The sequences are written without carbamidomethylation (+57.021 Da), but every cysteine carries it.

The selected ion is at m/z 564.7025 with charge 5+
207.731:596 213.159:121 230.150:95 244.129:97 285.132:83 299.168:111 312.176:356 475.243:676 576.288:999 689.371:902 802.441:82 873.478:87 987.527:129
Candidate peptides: {"VLDKFHFTKDSVADTKNAILTYHR": "very likely"}
PTMs: none
Molecular formula: C128H199N35O37
Precursor error: -0.2 ppm
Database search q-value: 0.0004
Observed mass: 2818.476 Da
Residues whose order the peaks leave open: V1-L2, D3-K16, H23-R24
Fragment ions:
312.176 → y2 +HR
475.243 → y3 +Y
576.288 → y4 +T
689.371 → y5 +L
802.441 → y6 +I
873.478 → y7 +A
987.527 → y8 +N
213.159 → b2 +VL
230.150 → internal-TK
244.129 → internal-DK
285.132 → internal-FH
299.168 → internal-NAI

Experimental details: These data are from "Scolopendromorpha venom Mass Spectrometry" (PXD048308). Sample conditions: organism: Hemiscolopendra marginata; material: whole venom; extract: tryptic digest with spiked E. coli protein standards. Digested with trypsin. Instrument: Q Exactive HF.